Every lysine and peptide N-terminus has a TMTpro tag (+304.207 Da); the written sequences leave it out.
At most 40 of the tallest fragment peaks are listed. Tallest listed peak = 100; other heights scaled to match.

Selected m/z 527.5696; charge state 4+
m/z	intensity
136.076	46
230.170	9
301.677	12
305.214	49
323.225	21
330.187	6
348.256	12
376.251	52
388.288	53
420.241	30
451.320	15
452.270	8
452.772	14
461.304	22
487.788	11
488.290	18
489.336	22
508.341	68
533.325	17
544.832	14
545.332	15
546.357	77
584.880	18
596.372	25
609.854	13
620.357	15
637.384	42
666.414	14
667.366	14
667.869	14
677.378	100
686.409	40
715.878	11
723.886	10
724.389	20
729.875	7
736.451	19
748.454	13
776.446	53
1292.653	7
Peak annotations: 677.378: b4, 508.341: y2, 776.446: b5, 305.214: intact tag, 136.076: Y immonium, 637.384: y3, 686.409: b7^2+, 420.241: b1, 596.372: int(YK), 736.451: y4, 584.880: y5^2+, 533.325: b2, 620.357: b3, 451.320: y1, 666.414: y6^2+, 748.454: a5
Proposed sequence: DISGVYKVEGK
Confidence: 99%
Also possible: none close
Mods: only the fixed ones; Elemental formula: C77[13C]21H162N16[15N]6O27; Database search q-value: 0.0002; Protein match: Lipid/polyisoprenoid-binding YceI-like domain-containing protein (Bd2527, Q6MK83); Species: Bdellovibrio bacteriovorus; Observed mass: 2106.249 Da

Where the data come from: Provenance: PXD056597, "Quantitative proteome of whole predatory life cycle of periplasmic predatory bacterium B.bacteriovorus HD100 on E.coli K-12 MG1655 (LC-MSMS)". Sample organism: Bdellovibrio bacteriovorus HD100. Proteolysis was carried out with trypsin. Note that the instrument was Orbitrap Fusion Lumos.